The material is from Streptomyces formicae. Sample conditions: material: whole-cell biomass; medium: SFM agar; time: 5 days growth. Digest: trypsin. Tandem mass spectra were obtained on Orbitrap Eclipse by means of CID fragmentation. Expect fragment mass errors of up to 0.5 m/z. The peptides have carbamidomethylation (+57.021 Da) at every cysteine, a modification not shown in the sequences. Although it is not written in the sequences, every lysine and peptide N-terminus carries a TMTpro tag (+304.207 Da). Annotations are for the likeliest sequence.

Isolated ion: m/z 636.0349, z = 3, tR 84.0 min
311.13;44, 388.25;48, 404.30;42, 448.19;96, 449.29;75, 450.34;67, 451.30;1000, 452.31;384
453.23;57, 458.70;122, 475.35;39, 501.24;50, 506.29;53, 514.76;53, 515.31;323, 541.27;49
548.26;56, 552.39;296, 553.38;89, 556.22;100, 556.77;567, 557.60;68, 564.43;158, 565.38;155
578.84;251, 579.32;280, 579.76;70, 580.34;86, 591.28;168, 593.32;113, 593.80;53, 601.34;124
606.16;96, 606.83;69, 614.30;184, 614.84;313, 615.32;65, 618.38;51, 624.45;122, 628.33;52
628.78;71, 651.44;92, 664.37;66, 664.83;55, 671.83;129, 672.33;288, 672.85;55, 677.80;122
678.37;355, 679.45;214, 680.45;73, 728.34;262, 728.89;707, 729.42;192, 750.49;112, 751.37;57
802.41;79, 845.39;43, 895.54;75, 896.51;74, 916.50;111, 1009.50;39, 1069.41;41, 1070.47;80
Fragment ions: 404.30: b1, 448.19: b6(2+), 451.30: y1, 452.31: y1 M+1, 475.35: b2, 506.29: y6(2+), 556.22: y7(2+), 564.43: y2, 578.84: b8(2+), 614.84: b9(2+), 672.33: b10(2+), 728.89: b11(2+), 750.49: y4, 751.37: y4 M+1, 895.54: b6, 1009.50: b7
Proposed peptide: VAYTGVNFADLK
Chance of being right: 0.99
Elemental formula: C76[13C]14H142N16[15N]4O24
Calculated mass: 1905.0857 Da
Precursor error: -1.5 ppm
Share of listed intensity explained: 39%
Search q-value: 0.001
Protein's organism: Streptomyces formicae
Termini: one end was not made by the enzyme